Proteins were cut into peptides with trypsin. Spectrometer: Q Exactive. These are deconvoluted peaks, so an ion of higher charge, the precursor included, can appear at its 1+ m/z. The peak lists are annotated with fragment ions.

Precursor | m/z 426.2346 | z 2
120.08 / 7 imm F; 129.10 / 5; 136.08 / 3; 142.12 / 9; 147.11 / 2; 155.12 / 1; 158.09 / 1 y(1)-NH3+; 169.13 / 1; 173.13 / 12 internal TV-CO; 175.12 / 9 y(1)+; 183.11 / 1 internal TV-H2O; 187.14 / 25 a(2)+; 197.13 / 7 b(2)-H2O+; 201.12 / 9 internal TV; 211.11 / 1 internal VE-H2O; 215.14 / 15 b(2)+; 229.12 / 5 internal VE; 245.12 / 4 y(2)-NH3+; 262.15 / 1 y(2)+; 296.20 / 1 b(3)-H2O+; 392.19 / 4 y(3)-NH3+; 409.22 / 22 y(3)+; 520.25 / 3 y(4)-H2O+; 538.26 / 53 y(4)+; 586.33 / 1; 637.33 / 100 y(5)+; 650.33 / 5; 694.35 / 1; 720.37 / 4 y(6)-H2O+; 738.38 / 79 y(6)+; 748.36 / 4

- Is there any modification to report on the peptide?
  No, none.

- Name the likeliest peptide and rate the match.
  ITVEFSR (almost certain, 99%)

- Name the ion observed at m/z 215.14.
  The peak at m/z 215.14 belongs to b(2)+, i.e. the first 2 residues (IT), charge 1+.

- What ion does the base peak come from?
  For m/z 637.33, the assignment is y(5)+: the last 5 residues (VEFSR), charge 1+.

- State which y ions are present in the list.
  y1, y2, y3, y4, y5 and y6.

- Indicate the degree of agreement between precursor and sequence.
  The calculated m/z equals 426.2347; accordingly, the error equals -0.3 ppm.